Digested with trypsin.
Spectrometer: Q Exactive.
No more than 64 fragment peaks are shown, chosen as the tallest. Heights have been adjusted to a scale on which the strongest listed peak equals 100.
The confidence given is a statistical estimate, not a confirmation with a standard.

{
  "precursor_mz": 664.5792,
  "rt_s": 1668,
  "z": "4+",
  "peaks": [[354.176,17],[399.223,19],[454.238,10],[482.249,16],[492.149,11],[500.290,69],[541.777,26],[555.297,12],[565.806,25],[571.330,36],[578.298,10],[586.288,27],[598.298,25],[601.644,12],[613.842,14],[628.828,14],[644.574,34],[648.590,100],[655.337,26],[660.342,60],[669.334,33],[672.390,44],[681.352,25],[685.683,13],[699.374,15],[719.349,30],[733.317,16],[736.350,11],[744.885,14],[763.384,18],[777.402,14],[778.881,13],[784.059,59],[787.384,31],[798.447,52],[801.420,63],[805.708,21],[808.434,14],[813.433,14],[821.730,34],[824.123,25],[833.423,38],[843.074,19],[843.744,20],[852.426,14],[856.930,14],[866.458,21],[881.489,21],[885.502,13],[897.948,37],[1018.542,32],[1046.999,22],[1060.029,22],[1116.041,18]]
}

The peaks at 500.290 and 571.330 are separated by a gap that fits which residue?
Gap of 71.040 observed, consistent with residue mass 71.037 for alanine (A).

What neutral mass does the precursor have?
2654.288 Da, found by subtracting 1.00728 from the m/z and multiplying the difference by 4.

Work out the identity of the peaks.
454.238  b(4)-NH3
500.290  y(5)
541.777  y(10)^2
571.330  y(6)
586.288  b(5)
655.337  y(12)^2
699.374  y(7)
719.349  b(18)^3
733.317  b(6)
778.881  b(13)-NH3^2
787.384  b(13)^2
798.447  y(8)
833.423  y(15)^2
843.074  y(22)^3
881.489  y(9)-CH4SO
897.948  y(16)^2
1018.542  y(10)-CH4SO

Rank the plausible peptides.
KLNDDM[Oxidation]KELDQNIHM[Oxidation]VQAPGAQK (0.99)

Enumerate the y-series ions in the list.
y5, y6, y7, y8, y10, y12, y15, y16 and y22.

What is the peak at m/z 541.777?
The m/z 541.777 peak is y(10)^2, meaning the last 10 residues (HMVQAPGAQK), charge 2+.

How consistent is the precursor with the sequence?
Compared with the calculated m/z (664.5771), the error amounts to +3.2 ppm.